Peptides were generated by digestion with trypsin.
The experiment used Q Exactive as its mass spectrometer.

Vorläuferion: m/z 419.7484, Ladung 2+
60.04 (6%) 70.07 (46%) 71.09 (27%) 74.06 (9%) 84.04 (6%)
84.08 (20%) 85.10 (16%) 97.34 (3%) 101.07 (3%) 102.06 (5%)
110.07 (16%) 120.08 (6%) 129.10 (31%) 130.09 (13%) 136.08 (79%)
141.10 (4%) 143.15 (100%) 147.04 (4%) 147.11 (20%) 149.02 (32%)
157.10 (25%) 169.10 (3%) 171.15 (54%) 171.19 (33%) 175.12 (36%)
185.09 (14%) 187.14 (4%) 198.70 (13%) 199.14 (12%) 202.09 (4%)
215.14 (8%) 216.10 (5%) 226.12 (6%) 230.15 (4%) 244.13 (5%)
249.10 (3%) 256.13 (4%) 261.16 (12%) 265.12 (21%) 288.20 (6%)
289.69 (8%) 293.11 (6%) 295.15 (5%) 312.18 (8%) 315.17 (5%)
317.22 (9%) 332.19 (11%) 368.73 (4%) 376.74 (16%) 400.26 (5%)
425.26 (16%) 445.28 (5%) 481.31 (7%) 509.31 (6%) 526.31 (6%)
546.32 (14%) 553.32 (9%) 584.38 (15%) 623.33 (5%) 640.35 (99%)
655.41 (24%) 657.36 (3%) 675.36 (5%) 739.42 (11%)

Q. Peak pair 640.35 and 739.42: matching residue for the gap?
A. That is a gap of 99.07, so it matches valine (V) (residue mass 99.07).

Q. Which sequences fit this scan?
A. VVSQIHR
Match confidence: 0.99

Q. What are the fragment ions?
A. 60.04 [imm(S)], 84.04 [imm(Q-NH3)], 101.07 [imm(Q)], 110.07 [imm(H)], 171.15 [a2], 175.12 [y1], 199.14 [b2], 295.15 [y2-NH3], 312.18 [y2], 315.17 [internal-VSQ], 425.26 [y3], 509.31 [b5-H2O], 553.32 [y4], 623.33 [y5-NH3], 640.35 [y5], 739.42 [y6]

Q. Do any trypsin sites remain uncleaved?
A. The peptide contains none.

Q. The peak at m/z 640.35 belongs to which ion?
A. At m/z 640.35: y5, corresponding to the last 5 residues (SQIHR), charge 1+.